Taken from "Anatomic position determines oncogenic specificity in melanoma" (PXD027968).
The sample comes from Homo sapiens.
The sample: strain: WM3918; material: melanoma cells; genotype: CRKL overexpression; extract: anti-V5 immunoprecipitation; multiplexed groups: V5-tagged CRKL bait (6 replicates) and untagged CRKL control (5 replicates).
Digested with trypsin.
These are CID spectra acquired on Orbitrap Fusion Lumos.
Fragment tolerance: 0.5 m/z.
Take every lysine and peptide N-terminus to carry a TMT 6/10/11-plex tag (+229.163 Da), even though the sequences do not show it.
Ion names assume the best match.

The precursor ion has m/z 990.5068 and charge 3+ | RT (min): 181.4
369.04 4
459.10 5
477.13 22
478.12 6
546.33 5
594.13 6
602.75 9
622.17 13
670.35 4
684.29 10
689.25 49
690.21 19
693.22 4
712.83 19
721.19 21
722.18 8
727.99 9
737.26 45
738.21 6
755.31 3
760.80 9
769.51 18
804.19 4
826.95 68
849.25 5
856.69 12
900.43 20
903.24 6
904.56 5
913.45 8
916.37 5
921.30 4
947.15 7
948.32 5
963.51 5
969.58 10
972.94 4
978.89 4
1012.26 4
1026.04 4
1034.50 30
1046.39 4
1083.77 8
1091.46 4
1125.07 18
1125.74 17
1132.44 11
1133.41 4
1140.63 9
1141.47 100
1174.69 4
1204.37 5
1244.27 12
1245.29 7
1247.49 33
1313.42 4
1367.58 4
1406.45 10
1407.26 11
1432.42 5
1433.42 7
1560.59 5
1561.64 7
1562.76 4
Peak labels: 477.13 -> y2 +TK, 689.25 -> y4 +PD, 804.19 -> y5 +D, 903.24 -> y6 +V, 769.51 -> y11++, 826.95 -> y12++ +D, 1125.07 -> y18++, 1174.69 -> y19++ +V, 622.17 -> b3 +DNY, 721.19 -> b4 +V, 947.15 -> b6 +PE, 1046.39 -> b7 +V, 1204.37 -> b9 +SA, 602.75 -> b9++, 1432.42 -> b11 +LD, 1560.59 -> b12 +Q, 856.69 -> b13++ +E[+21.9819], 969.58 -> b15++ +II, 1034.50 -> b16++ +E, 1083.77 -> b17++ +V, 1141.47 -> b18++ +D, 1247.49 -> b20++ +PD, 594.13 -> a3, 693.22 -> a4, 760.80 -> y11-NH3++ or y11-H2O++, 1132.44 -> b18-H2O++ or b18-NH3++, 478.12 -> y2 isotope, 690.21 -> y4 isotope, 722.18 -> b4 isotope, 948.32 -> b6 isotope
Possible sequences:
* DNYVPEVSALDQEIIEVDPDTK with a sodium ion in place of a proton (+21.982 Da); the site is not settled	90%
Source protein: Small ribosomal subunit protein eS17 (RPS17, P08708)
Position in protein: 82-103
Species: Homo sapiens
Neutral mass: 2968.499 Da